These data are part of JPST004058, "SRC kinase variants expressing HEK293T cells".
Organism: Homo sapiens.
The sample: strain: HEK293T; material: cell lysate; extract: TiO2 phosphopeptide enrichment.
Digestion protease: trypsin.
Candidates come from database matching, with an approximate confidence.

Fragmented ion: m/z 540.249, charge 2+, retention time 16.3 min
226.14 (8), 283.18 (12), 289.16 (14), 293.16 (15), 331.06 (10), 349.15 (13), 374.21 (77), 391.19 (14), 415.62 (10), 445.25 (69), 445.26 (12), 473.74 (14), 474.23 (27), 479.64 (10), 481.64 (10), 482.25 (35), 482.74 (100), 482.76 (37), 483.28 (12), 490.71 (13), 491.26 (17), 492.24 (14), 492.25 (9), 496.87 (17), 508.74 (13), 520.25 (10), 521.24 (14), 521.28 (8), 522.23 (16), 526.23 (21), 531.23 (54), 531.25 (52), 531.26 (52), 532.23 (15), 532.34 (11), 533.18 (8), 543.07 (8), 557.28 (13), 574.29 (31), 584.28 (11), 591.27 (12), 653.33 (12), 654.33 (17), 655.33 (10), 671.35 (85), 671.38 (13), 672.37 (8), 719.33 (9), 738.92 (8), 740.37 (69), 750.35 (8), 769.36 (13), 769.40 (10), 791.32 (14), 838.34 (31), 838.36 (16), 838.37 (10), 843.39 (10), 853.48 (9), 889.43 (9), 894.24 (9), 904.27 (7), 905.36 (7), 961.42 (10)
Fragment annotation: 374.21 y3; 445.25 y4; 491.26 precursor-H3PO4 2+; 531.25 precursor-H2O 2+; 574.29 y5; 653.33 y6-H2O; 671.35 y6; 740.37 y7-H3PO4; 838.34 y7; 905.36 b8
Putative peptide: QLS(ph)PEAQAR
Assignment confidence: 99%
Other contenders: -
PTMs: phosphorylation on S3
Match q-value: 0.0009
Source protein: PHD finger protein 14 (PHF14, O94880)
Observed mass: 1078.483 Da